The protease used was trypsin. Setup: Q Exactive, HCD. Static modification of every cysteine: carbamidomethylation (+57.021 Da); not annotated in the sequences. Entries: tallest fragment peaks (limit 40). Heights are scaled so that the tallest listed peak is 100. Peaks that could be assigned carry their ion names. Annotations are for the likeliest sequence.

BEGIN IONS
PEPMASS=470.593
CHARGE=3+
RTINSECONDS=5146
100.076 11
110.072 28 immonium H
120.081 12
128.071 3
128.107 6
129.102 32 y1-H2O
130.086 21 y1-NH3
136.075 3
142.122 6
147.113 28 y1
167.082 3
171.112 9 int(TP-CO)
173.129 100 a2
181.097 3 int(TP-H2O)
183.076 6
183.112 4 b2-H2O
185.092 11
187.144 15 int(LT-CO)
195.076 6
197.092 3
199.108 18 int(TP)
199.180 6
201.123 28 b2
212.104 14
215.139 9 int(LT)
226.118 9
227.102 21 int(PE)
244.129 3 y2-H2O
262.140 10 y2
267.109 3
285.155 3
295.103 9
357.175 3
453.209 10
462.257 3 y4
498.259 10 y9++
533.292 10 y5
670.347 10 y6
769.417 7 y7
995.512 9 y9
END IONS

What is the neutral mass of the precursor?
Computed: 1408.757 Da. Method: (m/z − 1.00728) × 3.

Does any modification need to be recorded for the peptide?
The answer is no.

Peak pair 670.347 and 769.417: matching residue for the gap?
A residue mass of 99.068, that of valine (V), matches the observed gap of 99.070.

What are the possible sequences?
SLLTPEVHASLDK (99%)

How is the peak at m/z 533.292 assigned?
The identity of the m/z 533.292 peak is y5: the last 5 residues (ASLDK), charge 1+.

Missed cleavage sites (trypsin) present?
No site was missed.

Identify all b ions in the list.
b2.

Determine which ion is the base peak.
Identity of m/z 173.129: a2 - the first 2 residues (SL), charge 1+, minus CO.